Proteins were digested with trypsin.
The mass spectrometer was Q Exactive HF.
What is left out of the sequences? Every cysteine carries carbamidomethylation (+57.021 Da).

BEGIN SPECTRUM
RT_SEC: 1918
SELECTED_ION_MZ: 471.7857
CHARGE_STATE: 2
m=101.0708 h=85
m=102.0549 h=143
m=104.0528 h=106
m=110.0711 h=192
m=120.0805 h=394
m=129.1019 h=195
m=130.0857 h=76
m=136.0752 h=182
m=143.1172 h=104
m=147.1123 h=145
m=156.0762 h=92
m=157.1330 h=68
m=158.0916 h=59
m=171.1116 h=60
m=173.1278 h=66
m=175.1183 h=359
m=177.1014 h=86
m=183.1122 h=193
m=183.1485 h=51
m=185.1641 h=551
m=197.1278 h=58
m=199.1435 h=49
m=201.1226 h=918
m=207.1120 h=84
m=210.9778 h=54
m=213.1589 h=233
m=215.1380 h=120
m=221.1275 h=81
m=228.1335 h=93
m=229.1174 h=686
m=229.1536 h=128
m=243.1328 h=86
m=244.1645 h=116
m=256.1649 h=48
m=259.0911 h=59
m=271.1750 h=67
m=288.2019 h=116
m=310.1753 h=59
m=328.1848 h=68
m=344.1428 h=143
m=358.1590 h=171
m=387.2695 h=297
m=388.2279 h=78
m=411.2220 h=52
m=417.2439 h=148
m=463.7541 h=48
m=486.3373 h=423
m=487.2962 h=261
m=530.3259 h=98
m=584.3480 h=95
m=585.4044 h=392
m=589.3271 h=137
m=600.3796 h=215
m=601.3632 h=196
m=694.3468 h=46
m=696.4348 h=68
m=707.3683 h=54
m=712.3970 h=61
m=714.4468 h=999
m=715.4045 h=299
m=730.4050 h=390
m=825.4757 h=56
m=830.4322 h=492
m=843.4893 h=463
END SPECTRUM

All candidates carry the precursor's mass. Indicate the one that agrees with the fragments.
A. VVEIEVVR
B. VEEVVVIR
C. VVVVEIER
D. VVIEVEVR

VEEVVVIR, listed as B.

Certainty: almost certain
Identified fragments:
- y1, 175.1183
- y2, 288.2019
- y3, 387.2695
- y4, 486.3373
- y5, 585.4044
- y6, 714.4468
- y7, 843.4893
- b2, 229.1174
- b3, 358.1590
- y1-17, 158.0916
- y2-17, 271.1750
- y6-18, 696.4348
- y7-18, 825.4757
- a2, 201.1226
- internal-VI-28, 185.1641
- internal-VV, 199.1435
- internal-VI, 213.1589
- internal-EE, 259.0911
- internal-EVV-18, 310.1753
- internal-EVV, 328.1848
- imm E, 102.0549